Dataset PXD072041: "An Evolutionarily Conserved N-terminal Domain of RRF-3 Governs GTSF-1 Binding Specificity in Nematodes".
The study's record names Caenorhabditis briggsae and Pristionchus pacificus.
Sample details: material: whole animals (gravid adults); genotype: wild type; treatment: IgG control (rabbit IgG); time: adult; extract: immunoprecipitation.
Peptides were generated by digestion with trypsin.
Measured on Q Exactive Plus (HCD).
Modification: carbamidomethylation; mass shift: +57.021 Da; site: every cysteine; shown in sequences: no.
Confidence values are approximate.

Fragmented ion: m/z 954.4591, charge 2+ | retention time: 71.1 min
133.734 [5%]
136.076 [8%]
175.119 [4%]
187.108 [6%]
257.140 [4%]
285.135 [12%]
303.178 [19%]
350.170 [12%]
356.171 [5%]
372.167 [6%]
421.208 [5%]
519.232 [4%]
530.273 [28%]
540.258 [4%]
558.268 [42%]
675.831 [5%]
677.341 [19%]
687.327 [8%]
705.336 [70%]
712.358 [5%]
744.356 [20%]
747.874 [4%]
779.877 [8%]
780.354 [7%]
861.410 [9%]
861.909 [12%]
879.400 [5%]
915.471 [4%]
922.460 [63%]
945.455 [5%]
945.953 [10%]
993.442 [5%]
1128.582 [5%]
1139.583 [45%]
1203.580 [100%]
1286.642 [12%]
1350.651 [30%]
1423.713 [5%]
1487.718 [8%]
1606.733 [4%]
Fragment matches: 136.076: immonium Y | 175.119: y1 | 187.108: b2 | 257.140: internal-HF-CO | 285.135: internal-HF | 303.178: y3 | 350.170: b3 | 356.171: internal-AHF | 372.167: internal-YAH | 421.208: b4 | 519.232: internal-YAHF | 530.273: a5 | 540.258: b5-H2O | 558.268: b5 | 675.831: y12++ | 677.341: a6 | 687.327: b6-H2O | 705.336: b6 | 712.358: y13-CH4SO++ | 744.356: y13++ | 747.874: y14-CH4SO++ | 779.877: y14++ | 861.410: y15++ | 861.909: y15++ iso1 | 879.400: y8 | 915.471: b8 | 922.460: precursor-CH4SO++ | 945.455: precursor-H2O++ | 945.953: precursor-NH3++ | 993.442: y9 | 1128.582: b10 | 1139.583: y11-CH4SO | 1203.580: y11 | 1286.642: y12-CH4SO | 1350.651: y12 | 1423.713: y13-CH4SO | 1487.718: y13
Suggested sequence: SVYAHFPINVSM(ox)QDAGR (0.99)
Formula: C83H126N24O26S | Monoisotopic mass: 1906.8996 Da | Share of listed intensity explained: 97% | Backbone bonds with an ion: 10 of 16 | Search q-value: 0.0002